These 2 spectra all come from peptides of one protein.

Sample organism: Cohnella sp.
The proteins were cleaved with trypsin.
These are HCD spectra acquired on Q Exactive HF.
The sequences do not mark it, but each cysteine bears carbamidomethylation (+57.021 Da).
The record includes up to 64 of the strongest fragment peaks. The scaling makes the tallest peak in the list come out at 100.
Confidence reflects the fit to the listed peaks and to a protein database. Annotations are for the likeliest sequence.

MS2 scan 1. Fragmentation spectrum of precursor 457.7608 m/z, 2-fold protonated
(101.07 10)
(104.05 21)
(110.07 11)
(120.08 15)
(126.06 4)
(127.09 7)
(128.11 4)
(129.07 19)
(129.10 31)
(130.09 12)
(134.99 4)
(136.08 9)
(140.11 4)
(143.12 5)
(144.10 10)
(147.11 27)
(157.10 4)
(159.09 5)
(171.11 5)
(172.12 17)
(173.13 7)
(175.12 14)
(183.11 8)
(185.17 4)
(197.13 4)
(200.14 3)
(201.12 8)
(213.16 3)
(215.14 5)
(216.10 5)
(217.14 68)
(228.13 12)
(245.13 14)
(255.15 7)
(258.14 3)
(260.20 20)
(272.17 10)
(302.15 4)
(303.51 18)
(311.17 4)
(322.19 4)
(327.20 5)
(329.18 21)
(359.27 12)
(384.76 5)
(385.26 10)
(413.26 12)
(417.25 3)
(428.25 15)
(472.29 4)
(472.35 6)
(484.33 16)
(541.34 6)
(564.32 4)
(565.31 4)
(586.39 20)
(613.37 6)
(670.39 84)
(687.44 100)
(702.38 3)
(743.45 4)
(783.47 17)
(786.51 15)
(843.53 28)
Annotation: 175.12 y1 +R, 272.17 y2 +P, 385.26 y3 +L, 484.33 y4 +V, 613.37 y5 +E, 670.39 y6 +G, 783.47 y7 +L, 245.13 b2 +ML, 302.15 b3 +G, 255.15 y2-NH3, 217.14 a2, 104.05 immonium M
What it could be:
1. MLGEVLPR (firm)
Likely also present: QVTINLVK (2+, m/z 457.79): 147.11 y1, 228.13 b2, 329.18 b3, 359.27 y3, 586.39 y5, 687.44 y6, 786.51 y7

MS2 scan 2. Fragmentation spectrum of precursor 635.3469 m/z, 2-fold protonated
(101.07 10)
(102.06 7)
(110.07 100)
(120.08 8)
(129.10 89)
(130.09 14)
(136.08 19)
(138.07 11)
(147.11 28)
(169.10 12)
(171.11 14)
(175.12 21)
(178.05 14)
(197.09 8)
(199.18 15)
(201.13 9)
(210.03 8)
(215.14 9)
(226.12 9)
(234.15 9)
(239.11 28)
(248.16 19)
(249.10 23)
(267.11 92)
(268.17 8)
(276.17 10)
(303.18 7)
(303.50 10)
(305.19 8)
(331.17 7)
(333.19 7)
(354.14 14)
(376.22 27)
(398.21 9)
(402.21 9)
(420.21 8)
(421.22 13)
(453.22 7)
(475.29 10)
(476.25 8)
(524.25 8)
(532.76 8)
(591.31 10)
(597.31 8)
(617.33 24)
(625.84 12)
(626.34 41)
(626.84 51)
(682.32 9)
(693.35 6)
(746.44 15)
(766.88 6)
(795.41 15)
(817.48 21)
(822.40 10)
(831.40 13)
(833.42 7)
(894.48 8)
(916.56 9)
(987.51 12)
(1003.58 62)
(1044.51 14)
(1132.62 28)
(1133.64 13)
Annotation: 147.11 y1 +K, 248.16 y2 +T, 376.22 y4 +GA, 475.29 y5 +V, 746.44 y8 +SAL, 817.48 y9 +A, 916.56 y10 +V, 1003.58 y11 +S, 1132.62 y12 +E, 267.11 b2 +HE, 354.14 b3 +S, 453.22 b4 +V, 524.25 b5 +A, 682.32 b7 +SA, 795.41 b8 +L, 398.21 b8^2+, 894.48 b9 +V, 476.25 b10^2+ +G, 129.10 y1-H2O, 130.09 y1-NH3, 249.10 b2-H2O, 239.11 a2, 626.34 prec-H2O^2+, 626.84 prec-NH3^2+, 171.11 internal-VA, 102.06 immonium E, 110.07 immonium H
What it could be:
1. HESVASALVGATK (firm)

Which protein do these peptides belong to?
Aldo/keto reductase family protein (KB449_13680, A0ABT6THG2, Cohnella hashimotonis).

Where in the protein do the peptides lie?
MLGEVLPR (62-69), HESVASALVGATK (275-287).

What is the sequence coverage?
They account for 21 of the protein's 315 residues (7%).